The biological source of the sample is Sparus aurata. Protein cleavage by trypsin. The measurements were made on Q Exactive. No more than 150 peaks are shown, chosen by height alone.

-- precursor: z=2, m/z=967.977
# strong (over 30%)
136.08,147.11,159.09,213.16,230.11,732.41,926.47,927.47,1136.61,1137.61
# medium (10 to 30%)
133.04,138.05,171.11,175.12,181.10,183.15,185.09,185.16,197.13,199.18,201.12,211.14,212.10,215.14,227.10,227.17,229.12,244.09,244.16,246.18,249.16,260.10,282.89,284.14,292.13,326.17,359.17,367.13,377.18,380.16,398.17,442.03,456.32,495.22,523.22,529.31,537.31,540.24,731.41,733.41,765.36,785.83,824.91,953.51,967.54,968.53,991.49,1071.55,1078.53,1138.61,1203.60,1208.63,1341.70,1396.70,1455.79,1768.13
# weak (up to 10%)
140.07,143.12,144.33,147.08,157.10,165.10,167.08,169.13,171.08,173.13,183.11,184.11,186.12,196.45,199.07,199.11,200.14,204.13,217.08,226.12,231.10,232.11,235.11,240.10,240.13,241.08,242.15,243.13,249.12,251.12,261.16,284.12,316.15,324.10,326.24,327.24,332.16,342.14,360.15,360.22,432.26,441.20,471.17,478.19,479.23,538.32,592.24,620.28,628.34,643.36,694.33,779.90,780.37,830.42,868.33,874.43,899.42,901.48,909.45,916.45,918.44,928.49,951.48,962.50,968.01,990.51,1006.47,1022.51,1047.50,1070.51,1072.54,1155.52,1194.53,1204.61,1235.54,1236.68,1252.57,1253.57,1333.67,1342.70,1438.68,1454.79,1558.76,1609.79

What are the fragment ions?
Imm-C(cam) = 133.04, Imm-Y = 136.08, y1 = 147.11, Imm-W = 159.09, b2-18 = 212.10, b2 = 230.11, y2 = 246.18, internal PGE = 284.12, b3-18 = 359.17, b3-17 = 360.15, b3 = 377.18, internal PGEN = 398.17, y3 = 432.26, internal FYC[Carbamidomethyl] = 471.17, internal PGENP = 495.22, b4-17 = 523.22, y4 = 529.31, b4 = 540.24, y5 = 643.36, y8 = 926.47, y8 13C = 927.47, y8 13C2 = 928.49, y10 = 1136.61, y10 13C = 1137.61, y10 13C2 = 1138.61, y13 = 1558.76

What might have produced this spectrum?
QTFYC[Carbamidomethyl]VPIPGENPWVK (prob. 0.99)

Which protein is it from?
Mini-chromosome maintenance complex-binding protein (MCMBP, A0A671XU65), residues 125 to 140.